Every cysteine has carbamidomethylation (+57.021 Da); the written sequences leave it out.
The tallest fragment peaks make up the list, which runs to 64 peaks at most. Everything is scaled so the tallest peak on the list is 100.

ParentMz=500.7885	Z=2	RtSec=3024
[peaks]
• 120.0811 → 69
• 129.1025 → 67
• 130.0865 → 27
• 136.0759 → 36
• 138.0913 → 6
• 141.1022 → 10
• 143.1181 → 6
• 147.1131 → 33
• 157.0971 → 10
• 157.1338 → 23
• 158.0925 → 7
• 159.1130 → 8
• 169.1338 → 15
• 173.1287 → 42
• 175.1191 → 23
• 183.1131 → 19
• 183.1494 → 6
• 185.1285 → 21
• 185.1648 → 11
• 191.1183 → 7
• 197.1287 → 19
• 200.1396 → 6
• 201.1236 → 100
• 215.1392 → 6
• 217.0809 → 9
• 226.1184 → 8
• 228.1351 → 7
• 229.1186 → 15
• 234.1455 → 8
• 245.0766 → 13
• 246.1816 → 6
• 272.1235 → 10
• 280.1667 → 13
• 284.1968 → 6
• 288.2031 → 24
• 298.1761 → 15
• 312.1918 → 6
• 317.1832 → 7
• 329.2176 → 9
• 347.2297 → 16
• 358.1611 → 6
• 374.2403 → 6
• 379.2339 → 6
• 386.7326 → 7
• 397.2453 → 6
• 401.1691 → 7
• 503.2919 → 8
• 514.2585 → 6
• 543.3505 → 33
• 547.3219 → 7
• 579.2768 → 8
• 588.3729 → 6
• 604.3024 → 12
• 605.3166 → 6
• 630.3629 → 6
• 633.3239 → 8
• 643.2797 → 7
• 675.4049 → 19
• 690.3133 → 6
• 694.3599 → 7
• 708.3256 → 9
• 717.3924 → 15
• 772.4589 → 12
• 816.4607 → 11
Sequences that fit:
1) IDPSTLNLK (confident)
Modified residues: none
Monoisotopic mass: 999.5601 Da
Mass error: +2.4 ppm
Share of listed intensity explained: 32%
Precursor neutral mass: 999.562 Da
Order not fixed by the main ion series: I1-D2, T5-L6, N7-L8
Fragment assignments: y1-H2O+ = 129.1025; y1-NH3+ = 130.0865; y1+ = 147.1131; a2+ = 201.1236; b2+ = 229.1186; a3+ = 298.1761; y3+ = 374.2403; y7++ = 386.7326; internal DPST = 401.1691; y5+ = 588.3729; y6+ = 675.4049; y7+ = 772.4589

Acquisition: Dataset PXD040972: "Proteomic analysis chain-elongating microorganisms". Recorded for this sample: organism: Clostridium kluyveri-dominated enrichment culture; material: cell pellet; medium: mineral medium. Protein digestion was performed with trypsin. Fragmentation by HCD; spectra measured on Q Exactive.